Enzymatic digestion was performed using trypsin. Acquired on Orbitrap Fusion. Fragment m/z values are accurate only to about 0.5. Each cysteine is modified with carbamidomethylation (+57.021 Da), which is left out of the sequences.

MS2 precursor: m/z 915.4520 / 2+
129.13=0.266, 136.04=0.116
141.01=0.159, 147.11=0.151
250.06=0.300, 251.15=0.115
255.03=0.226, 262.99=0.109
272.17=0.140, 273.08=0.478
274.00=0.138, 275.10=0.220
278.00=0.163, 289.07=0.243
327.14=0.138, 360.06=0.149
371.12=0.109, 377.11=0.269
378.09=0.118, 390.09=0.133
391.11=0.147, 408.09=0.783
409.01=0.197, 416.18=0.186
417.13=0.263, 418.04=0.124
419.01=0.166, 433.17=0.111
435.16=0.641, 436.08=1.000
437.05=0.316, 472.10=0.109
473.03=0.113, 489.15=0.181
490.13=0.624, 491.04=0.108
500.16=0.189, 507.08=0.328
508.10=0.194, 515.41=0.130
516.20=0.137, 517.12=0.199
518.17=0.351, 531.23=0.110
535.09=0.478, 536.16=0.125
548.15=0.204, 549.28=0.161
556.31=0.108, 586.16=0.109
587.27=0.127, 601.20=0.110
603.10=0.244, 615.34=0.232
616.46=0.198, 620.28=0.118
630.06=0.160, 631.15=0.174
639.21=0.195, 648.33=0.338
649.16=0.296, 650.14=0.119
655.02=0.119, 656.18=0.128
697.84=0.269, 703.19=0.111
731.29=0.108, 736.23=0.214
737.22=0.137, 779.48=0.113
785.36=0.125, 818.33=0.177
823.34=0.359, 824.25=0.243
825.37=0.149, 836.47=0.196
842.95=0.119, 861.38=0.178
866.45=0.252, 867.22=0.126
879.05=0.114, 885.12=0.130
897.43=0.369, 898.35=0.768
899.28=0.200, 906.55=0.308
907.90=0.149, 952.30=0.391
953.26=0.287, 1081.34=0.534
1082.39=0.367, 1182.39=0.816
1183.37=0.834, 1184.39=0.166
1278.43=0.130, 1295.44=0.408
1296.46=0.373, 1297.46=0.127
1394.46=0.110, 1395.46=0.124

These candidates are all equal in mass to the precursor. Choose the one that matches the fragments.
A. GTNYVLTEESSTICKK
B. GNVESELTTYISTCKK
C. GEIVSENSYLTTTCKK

It is A, GTNYVLTEESSTICKK.

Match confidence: near certain, 99%
Interpreted peaks:
imm(Y) 136.04
b2-H2O 141.01
y1 147.11
b3-H2O 255.03
b3 273.08
y2 275.10
a4 408.09
y3-H2O 417.13
b4-NH3 419.01
y3 435.16
b4 436.08
b4 M+1 437.05
a5 507.08
b5-H2O 517.12
b5-NH3 518.17
y4-NH3 531.23
b5 535.09
b5 M+1 536.16
y4 548.15
a6 620.28
b6-H2O 630.06
b6-NH3 or y5-H2O 631.15
b6 or y11 2+ 648.33
y12 2+ 697.84
b7-H2O 731.29
y6 736.23
y13 2+ 779.48
y7 823.34
y7 M+1 824.25
y14 2+ 836.47
precursor-H2O 2+ 906.55
y8 952.30
y8 M+1 953.26
y9 1081.34
y9 M+1 1082.39
y10 1182.39
y11-NH3 1278.43
y11 1295.44
y11 M+1 1296.46
y12 1394.46
b13 1395.46